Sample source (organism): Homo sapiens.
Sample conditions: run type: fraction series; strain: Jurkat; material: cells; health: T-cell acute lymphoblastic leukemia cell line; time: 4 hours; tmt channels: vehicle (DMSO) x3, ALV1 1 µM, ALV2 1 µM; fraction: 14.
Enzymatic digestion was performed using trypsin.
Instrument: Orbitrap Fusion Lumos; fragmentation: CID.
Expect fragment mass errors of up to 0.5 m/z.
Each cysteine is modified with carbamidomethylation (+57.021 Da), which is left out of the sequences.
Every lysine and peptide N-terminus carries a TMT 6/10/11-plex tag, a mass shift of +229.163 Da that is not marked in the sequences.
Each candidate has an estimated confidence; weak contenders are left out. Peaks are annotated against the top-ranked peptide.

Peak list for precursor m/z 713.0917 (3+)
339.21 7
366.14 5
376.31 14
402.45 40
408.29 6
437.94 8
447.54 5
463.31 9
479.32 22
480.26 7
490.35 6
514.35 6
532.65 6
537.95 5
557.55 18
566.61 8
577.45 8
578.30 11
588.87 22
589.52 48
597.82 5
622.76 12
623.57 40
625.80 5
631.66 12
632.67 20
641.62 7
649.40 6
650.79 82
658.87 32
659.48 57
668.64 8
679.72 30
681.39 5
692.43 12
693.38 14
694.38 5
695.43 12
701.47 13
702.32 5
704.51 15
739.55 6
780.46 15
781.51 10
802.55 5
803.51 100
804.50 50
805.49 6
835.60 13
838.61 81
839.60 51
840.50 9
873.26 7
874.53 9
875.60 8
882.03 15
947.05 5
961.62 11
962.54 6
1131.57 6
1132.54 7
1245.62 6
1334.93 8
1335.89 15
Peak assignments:
* 376.31 = y1
* 402.45 = y5++
* 437.94 = y6++
* 532.65 = b8++
* 537.95 = y8++
* 578.30 = y3
* 588.87 = b9++
* 623.57 = b10-H2O++
* 632.67 = b10++
* 650.79 = y10++
* 658.87 = b11-H2O++
* 739.55 = b5
* 780.46 = b13++
* 803.51 = y5
* 804.50 = y5 isotope
* 838.61 = b6
* 839.60 = b6 isotope
* 874.53 = y6
* 961.62 = y7
* 962.54 = y7 isotope
* 1334.93 = b11
Ranking:
- LLSPVVPQISAPQSN(+0.98)K | 0.65
- LLSPVVPQISAPQ(+0.98)SNK | 0.20
- none of these | 0.15
Positional isomers that this scan does not fully resolve.
Species: Homo sapiens; Observed mass: 2136.253 Da